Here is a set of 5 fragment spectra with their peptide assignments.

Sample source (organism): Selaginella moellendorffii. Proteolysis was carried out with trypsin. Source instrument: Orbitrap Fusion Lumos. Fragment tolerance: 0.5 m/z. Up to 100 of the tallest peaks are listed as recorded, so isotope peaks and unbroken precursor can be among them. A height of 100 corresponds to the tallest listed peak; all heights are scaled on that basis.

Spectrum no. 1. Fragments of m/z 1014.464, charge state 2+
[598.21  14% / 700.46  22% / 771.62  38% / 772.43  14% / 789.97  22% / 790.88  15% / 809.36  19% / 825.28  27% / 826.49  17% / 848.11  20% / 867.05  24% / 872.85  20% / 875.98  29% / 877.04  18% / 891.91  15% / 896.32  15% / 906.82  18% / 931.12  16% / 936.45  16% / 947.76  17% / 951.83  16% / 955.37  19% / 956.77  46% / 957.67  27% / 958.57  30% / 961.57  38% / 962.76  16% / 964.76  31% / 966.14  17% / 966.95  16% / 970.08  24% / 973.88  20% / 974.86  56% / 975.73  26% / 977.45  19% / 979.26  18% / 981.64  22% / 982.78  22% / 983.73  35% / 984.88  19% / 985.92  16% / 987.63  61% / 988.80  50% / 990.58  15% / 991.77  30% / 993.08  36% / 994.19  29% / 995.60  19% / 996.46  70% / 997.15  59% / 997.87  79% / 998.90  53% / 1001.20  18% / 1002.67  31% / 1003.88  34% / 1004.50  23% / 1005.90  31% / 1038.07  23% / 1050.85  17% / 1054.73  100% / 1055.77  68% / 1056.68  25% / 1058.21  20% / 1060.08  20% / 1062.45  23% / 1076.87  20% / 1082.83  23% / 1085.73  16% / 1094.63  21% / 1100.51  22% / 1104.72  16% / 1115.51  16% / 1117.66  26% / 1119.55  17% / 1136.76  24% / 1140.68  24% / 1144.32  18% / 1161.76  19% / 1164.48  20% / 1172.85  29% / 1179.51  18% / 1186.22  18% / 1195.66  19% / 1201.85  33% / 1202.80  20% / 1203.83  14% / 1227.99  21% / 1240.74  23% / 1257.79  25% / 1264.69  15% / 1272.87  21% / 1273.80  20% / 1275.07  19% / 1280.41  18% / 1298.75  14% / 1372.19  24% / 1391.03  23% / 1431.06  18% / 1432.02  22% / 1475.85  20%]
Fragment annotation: y10 = 1054.73, y10+i = 1055.77, y7 = 771.62, y11 = 1201.85, prec-H2O²⁺ = 1005.90, b12 = 1257.79, b11-H2O = 1140.68, y6 = 700.46, y12 = 1272.87, b14 = 1475.85, y12+i = 1273.80, y11+i = 1202.80, y14 = 1431.06, y7+i = 772.43
Leading candidate: SDTFFGTAM(ox)PSVAFTGGYR - probable
Mods: oxidation on M9 | Calculated monoisotopic mass: 2026.9095 Da | Cleavages seen: 7 of 18 | Precursor neutral mass: 2026.913 Da | Order not shown by the fragments: S1-F5, G6-T7, P10-V12, T15-R19

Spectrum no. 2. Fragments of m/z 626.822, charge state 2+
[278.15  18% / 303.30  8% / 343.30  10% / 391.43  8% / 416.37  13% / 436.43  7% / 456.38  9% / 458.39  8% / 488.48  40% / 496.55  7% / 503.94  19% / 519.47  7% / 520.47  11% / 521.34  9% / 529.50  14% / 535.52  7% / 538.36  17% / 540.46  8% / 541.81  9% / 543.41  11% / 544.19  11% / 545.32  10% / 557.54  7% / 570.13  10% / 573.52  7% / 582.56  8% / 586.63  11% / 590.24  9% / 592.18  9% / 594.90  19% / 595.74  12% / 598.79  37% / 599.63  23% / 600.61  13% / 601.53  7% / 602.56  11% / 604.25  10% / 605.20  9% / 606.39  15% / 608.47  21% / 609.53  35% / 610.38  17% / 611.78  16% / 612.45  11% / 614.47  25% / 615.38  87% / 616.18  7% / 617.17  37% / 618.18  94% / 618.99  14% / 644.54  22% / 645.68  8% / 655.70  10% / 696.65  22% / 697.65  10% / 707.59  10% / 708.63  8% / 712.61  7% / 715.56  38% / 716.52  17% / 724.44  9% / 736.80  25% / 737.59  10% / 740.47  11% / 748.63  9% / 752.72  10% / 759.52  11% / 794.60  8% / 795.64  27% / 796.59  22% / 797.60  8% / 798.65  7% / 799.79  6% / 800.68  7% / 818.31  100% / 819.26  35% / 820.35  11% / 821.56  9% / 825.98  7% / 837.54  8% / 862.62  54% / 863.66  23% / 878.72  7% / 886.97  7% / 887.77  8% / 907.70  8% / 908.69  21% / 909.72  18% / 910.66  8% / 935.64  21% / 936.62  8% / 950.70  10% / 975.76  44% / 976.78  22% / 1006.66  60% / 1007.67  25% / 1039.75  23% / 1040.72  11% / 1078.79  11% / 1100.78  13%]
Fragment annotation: prec-H2O²⁺ = 618.18, y7 = 862.62, y8 = 975.76, y8²⁺ = 488.48, y6 = 715.56, b5 = 609.53, y7+i = 863.66, y8+i = 976.78, y5 = 644.54, b2 = 278.15, b5+i = 610.38, y6+i = 716.52, b4 = 538.36, y4 = 529.50, y3 = 416.37, b4-H2O = 520.47, b8 = 950.70, b6 = 724.44, y5+i = 645.68, b7 = 837.54, b3 = 391.43, y2 = 303.30
Leading candidate: YNIM(ox)ADLLQR - secure
Mods: oxidation on M4 | Calculated monoisotopic mass: 1251.6282 Da | Cleavages seen: 7 of 9 | Precursor neutral mass: 1251.629 Da | Order not shown by the fragments: Y1-N2, Q9-R10

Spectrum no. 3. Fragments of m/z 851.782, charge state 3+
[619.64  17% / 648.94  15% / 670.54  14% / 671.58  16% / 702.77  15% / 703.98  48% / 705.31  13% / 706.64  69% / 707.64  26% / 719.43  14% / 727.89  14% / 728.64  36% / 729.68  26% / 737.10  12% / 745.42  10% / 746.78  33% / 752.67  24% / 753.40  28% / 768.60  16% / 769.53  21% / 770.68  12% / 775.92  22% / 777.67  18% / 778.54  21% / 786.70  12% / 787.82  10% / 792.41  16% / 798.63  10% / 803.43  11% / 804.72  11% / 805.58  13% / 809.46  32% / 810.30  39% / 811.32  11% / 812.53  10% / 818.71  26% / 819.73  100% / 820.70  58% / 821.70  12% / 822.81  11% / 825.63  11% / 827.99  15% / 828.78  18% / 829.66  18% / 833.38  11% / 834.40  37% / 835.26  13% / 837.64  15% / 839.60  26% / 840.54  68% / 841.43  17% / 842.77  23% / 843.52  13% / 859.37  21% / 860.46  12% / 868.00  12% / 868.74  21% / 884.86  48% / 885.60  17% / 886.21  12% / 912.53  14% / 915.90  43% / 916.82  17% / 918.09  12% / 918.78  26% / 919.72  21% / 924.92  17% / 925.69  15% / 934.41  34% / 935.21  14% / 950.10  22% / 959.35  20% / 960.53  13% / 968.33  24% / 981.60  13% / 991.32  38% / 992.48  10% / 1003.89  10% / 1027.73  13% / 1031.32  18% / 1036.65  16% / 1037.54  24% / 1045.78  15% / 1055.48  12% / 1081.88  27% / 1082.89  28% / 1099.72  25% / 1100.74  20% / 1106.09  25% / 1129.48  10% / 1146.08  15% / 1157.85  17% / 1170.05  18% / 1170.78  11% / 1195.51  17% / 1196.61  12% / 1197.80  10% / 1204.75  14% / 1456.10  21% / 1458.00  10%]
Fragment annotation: y7 = 819.73, y6 = 706.64, y7+i = 820.70, y15²⁺ = 884.86, b16-H2O²⁺ = 915.90, y16²⁺ = 934.41, y13²⁺ = 746.78, y21³⁺ = 809.46, y9 = 1081.88, y6+i = 707.64, y8 = 918.78, b14²⁺ = 818.71, b17²⁺ = 968.33, y20²⁺ = 1170.05, b16²⁺ = 924.92, y5 = 619.64, b7-H2O = 768.60, b13²⁺ = 737.10, b7 = 786.70
Leading candidate: QSETQLVLYHDSAYVLSPYLVK - probable
Mods: none | Calculated monoisotopic mass: 2552.3163 Da | Cleavages seen: 10 of 21 | Precursor neutral mass: 2552.324 Da | Order not shown by the fragments: E3-L6, L8-Y9, H10-A13, P18-K22

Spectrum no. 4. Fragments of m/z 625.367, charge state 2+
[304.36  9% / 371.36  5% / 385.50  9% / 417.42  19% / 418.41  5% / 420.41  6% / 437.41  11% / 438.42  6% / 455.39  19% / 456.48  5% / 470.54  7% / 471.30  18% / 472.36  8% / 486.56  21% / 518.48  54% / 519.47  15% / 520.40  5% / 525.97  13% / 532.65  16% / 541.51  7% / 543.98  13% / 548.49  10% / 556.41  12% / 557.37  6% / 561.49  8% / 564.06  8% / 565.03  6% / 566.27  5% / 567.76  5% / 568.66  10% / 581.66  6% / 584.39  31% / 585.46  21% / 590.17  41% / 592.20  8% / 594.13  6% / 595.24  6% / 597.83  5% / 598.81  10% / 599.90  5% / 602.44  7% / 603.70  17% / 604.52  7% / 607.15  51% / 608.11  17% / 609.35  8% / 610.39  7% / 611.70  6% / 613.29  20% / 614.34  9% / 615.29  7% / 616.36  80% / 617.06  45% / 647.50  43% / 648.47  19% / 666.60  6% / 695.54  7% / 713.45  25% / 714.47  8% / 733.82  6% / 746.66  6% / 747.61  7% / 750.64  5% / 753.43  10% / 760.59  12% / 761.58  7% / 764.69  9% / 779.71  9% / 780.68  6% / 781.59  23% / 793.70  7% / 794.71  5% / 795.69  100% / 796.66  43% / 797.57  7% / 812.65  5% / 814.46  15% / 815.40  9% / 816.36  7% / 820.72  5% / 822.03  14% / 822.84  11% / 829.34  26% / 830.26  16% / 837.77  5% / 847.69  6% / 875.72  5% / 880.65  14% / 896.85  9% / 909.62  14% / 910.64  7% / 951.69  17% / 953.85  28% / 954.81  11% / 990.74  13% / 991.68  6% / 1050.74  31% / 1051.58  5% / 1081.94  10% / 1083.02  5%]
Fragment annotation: y7 = 795.69, prec-H2O²⁺ = 616.36, y7+i = 796.66, b7-H2O = 647.50, y11²⁺ = 590.17, y9 = 953.85, y4 = 486.56, b5 = 455.39, y9+i = 954.81, b5-H2O = 437.41, y10 = 1081.94, b8 = 764.69, y8 = 896.85, y3 = 385.50, b8-NH3 = 747.61, b9-H2O = 847.69, b8-H2O = 746.66, y10+i = 1083.02, b5+i = 456.48
Leading candidate: APQGTPLVTPLR - secure
Mods: none | Calculated monoisotopic mass: 1248.7190 Da | Cleavages seen: 7 of 11 | Precursor neutral mass: 1248.719 Da | Order not shown by the fragments: P6-V8, P10-R12

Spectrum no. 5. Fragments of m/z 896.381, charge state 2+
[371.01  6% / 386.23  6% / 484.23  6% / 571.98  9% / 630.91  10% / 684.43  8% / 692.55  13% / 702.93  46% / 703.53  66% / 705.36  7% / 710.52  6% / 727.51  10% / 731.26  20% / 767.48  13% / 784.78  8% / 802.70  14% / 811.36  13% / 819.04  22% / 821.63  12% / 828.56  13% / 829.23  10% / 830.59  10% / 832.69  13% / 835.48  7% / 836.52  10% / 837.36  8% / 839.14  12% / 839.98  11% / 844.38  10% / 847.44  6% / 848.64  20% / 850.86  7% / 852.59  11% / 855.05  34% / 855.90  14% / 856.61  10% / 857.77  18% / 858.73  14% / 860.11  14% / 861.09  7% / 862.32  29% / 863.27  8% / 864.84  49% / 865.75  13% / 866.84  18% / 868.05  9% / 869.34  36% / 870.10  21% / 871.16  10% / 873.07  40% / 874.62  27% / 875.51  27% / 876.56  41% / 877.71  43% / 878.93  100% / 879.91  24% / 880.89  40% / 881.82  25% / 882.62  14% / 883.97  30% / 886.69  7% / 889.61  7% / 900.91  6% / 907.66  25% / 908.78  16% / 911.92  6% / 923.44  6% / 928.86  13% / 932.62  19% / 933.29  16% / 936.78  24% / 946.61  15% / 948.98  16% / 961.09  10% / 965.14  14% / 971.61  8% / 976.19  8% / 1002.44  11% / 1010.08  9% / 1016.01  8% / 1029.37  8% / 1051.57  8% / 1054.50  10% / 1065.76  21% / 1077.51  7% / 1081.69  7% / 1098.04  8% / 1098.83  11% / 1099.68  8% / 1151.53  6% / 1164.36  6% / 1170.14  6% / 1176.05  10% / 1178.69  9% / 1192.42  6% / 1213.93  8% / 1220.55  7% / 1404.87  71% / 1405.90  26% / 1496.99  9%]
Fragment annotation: y12 = 1404.87, y12²⁺ = 702.93, y12+i = 1405.90, y8 = 936.78, y9 = 1065.76, y6 = 692.55, y7 = 821.63, b7 = 727.51, b8 = 856.61, y10 = 1178.69, b9 = 971.61, b7-NH3 = 710.52
Leading candidate: GNSEPELEDEEESTAR - probable
Mods: none | Calculated monoisotopic mass: 1790.7442 Da | Cleavages seen: 6 of 15 | Precursor neutral mass: 1790.747 Da | Order not shown by the fragments: G1-E4, P5-E6, E11-R16